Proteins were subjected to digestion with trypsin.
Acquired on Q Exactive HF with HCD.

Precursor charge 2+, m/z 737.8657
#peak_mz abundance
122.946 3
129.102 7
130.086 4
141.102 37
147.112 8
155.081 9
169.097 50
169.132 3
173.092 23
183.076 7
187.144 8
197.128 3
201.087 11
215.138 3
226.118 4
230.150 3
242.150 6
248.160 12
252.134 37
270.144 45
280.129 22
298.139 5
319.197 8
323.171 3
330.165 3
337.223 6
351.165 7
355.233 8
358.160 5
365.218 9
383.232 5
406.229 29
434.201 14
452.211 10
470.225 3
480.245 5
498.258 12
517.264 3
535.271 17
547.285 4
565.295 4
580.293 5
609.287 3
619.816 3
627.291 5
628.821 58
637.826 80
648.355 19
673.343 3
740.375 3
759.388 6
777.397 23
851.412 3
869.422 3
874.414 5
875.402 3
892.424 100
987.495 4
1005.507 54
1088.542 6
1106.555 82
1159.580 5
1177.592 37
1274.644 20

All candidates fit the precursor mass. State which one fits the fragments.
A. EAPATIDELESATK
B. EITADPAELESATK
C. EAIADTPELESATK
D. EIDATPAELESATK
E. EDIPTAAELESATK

A fits best. The b and y ion matches total 17 for A, 9 for B, 11 for C, 10 for D and 10 for E.

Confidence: 99%
Identified fragments:
y1-H2O	129.10
y1-NH3	130.09
int. AP-CO	141.10
y1	147.11
int. AP	169.10
a2	173.09
b2-H2O	183.08
int. TI-CO	187.14
int. TI-H2O	197.13
b2	201.09
int. TI	215.14
y2-H2O	230.15
y2	248.16
a3	270.14
b3-H2O	280.13
b3	298.14
y3	319.20
int. TID	330.17
b4-H2O	351.17
int. IDE	358.16
y4	406.23
b5-H2O	452.21
b5	470.23
int. PATID	498.26
y5-H2O	517.26
y5	535.27
b6-H2O	565.30
y11-H2O++	580.29
y12-H2O++	628.82
y12++	637.83
y6	648.36
y13++	673.34
y7-H2O	759.39
y7	777.40
y8-H2O	874.41
y8-NH3	875.40
y8	892.42
y9-H2O	987.50
y9	1005.51
y10-H2O	1088.54
y10	1106.56
y11-H2O	1159.58
y11	1177.59
y12	1274.64